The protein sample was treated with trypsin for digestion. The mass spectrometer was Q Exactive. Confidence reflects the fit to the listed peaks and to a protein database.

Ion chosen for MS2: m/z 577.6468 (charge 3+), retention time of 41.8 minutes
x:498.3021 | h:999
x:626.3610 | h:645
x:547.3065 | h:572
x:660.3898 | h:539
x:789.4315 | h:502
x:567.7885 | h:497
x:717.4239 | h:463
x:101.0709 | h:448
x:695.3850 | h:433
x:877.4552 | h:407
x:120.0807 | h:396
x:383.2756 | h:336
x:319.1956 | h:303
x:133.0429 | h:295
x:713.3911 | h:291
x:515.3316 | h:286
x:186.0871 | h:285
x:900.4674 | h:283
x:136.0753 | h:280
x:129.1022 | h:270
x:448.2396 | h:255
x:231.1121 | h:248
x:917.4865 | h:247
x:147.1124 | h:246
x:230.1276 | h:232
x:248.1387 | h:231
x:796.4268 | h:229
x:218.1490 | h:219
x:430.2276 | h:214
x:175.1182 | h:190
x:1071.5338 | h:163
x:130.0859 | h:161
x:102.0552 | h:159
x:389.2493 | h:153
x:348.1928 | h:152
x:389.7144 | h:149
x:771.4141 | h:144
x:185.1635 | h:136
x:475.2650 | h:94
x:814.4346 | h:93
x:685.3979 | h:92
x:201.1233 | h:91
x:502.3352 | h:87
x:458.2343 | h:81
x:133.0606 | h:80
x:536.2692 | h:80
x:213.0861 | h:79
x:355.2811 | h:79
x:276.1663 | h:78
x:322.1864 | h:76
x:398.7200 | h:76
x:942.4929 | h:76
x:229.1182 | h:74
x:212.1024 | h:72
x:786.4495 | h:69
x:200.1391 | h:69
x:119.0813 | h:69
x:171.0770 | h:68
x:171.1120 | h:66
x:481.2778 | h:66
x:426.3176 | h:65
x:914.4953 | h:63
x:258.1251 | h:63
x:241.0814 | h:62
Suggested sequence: RLIDQSTQEIVETAK
Est. probability: 0.99
Modifications: none
Precursor mass error: -1.4 ppm
Intensity explained: 62%
Bond coverage: 12 of 14
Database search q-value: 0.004
Precursor neutral mass: 1729.919 Da
Specificity: one end was not made by the enzyme
Ion assignments: {"immonium Q": 101.07, "immonium E": 102.06, "y1-H2O": 129.10, "y1-NH3": 130.09, "y1": 147.11, "y2-H2O": 200.14, "y2-NH3": 201.12, "y2": 218.15, "int(ID)": 229.12, "y3": 319.20, "y6-NH3++": 322.19, "b6-H2O++": 348.19, "a3": 355.28, "b3": 383.28, "b7-H2O++": 398.72, "y4-H2O": 430.23, "y4": 448.24, "b4-NH3": 481.28, "b4": 498.30, "b9++": 536.27, "y5": 547.31, "b5": 626.36, "y6": 660.39, "a6": 685.40, "b6-H2O": 695.39, "b6": 713.39, "y7-H2O": 771.41, "y7": 789.43, "b7-H2O": 796.43, "b7": 814.43, "y8-NH3": 900.47, "a8": 914.50, "y8": 917.49, "b8": 942.49, "b9": 1071.53}